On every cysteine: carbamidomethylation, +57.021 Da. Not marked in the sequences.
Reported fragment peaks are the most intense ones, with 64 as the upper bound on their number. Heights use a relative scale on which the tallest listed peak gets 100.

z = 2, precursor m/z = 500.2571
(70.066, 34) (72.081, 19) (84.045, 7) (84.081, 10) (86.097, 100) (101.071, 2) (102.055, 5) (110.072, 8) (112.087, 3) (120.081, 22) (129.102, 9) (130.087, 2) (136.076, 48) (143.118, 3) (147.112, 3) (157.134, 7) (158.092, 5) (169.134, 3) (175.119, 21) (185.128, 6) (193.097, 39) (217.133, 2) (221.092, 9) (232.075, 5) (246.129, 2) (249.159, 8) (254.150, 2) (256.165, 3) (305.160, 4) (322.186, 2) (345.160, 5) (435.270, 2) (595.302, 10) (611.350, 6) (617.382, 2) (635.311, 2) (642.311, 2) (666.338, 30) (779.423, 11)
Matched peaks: 175.119 is y(1), 322.186 is y(2), 435.270 is y(3), 595.302 is y(4), 666.338 is y(5), 779.423 is y(6), 221.092 is b(2), 158.092 is y(1)-NH3, 305.160 is y(2)-NH3, 193.097 is a(2), 157.134 is internal IA-CO, 185.128 is internal IA, 232.075 is internal AC, 345.160 is internal IAC, 86.097 is immonium L/I, 112.087 is immonium R-NH3, 120.081 is immonium F, 136.076 is immonium Y
Candidate: GYIACLFR, 0.99
Elemental formula: C46H70N12O11S | Calculated mass: 998.5008 Da | Matched intensity: 71% | Backbone bonds with an ion: 6 of 7 | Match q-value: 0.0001 | Observed mass: 998.500 Da | Stretches of unproven order: G1-Y2

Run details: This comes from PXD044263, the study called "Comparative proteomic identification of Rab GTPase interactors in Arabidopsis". Sample origin: Arabidopsis thaliana. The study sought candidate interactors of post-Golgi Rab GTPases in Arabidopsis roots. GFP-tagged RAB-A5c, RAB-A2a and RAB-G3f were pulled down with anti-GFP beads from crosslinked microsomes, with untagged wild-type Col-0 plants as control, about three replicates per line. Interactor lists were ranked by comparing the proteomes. Liquid-grown seedling roots treated with NAA; DTSSP crosslinking, microsome solubilisation in CHAPS, anti-GFP magnetic bead co-IP; short SDS-PAGE, in-gel trypsin digestion; C18 nanoLC 60 min gradient, Q Exactive HF, top-12 HCD. Sample details: strain: Col-0; material: roots; treatment: naphthyl acetic acid; dose: 5 µM; time: 3 days after treatment (17 days growth); medium: 0.3x Murashige and Skoog, 1% sucrose, liquid; extract: anti-GFP co-immunoprecipitation of crosslinked microsomes. Proteins were proteolysed with trypsin.